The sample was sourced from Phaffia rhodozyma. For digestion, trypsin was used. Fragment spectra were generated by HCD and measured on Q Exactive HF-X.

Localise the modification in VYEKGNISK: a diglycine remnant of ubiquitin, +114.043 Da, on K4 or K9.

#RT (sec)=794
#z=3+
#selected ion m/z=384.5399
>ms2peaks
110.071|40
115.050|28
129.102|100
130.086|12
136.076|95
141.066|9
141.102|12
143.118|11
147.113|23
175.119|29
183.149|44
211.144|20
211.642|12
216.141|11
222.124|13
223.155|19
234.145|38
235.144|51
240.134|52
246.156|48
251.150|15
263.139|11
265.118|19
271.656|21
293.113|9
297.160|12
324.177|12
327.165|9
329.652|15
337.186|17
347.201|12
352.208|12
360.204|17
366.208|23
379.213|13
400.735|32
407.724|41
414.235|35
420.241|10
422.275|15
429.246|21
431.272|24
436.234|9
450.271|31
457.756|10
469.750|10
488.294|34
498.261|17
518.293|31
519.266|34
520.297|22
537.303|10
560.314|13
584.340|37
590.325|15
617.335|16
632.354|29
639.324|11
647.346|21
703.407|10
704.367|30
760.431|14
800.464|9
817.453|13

Position of the modification: K4. Written out: VYEK[GG]GNISK. The modification must be on K4, not on K9, to fit y1 at 147.113, y2 at 234.145 and y5 at 518.293.

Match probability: 0.99
Identified fragments: 129.102 is y1-18; 130.086 is y1-17; 136.076 is immonium Y; 147.113 is y1; 234.145 is y2; 235.144 is a2; 263.139 is b2; 297.160 is y7^3+; 436.234 is y7-18^2+; 518.293 is y5; 760.431 is y6